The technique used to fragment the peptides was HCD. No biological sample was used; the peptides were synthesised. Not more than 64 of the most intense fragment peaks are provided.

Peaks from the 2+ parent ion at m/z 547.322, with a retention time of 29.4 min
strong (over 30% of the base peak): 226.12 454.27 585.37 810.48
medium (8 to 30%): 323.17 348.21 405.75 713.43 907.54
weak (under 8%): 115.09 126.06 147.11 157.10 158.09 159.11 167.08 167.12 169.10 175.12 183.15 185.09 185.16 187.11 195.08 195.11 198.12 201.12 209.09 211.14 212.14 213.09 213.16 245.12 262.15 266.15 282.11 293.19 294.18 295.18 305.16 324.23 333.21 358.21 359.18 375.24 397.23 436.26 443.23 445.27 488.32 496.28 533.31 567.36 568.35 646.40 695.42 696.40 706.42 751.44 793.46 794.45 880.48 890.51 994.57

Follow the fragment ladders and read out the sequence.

With m/z 547.322 and charge 2+, the precursor has a neutral mass of 1092.629 Da.

Starting from water plus a proton (19.018), the y series reads from the C-terminus:
y1 175.12: +156.10 = R
y2 262.15: +87.03 = S
y3 375.24: +113.09 = L/I
y4 488.32: +113.08 = L/I
y5 585.37: +97.05 = P
y6 713.43: +128.06 = Q
y7 810.48: +97.05 = P
y8 907.54: +97.06 = P
y9 994.57: +87.03 = S
End of the y ladder to MH+: 99.07 = V

It matches VSPPQPILSR, which is 1092.629 Da by calculation. The masses do not tell L from I, so that choice is not read from the ladders.

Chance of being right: 0.99
Fragment annotation:
- y5, 585.37
- y8^2+, 454.27
- y7, 810.48
- int PQ, 226.12
- y7^2+, 405.75
- y8, 907.54
- y6, 713.43
- y6-H2O^2+, 348.21
- int PPQ, 323.17
- int PQ-CO, 198.12
- int SP, 185.09
- a2, 159.11
- y3, 375.24
- int SP-CO, 157.10
- y6-NH3, 696.40
- y1, 175.12
- y7-NH3^2+, 397.23
- y2, 262.15
- int PP, 195.11
- y4, 488.32
- b2, 187.11
- y5-NH3, 568.35
- y5^2+, 293.19
- y7-NH3, 793.46
- int PI, 211.14
- int SP-H2O, 167.08
- y6-H2O, 695.42
- int PI-CO, 183.15
- int PP-CO, 167.12
- int PIL, 324.23
- int PPQPIL, 646.40
- y5-H2O, 567.36
- int PQPI, 436.26
- int PPQPI, 533.31
- y8-H2O^2+, 445.27
- y2-NH3, 245.12
- int LS, 201.12
- b3-H2O, 266.15
- y8-NH3, 890.51
- y1-NH3, 158.09
- b2-H2O, 169.10
- y9, 994.57
Looks chimeric with: DPSSPLYSVK [z=2] - y1 147.11, b2 213.09, y3 333.21, y4 496.28, y6 706.42, y8 880.48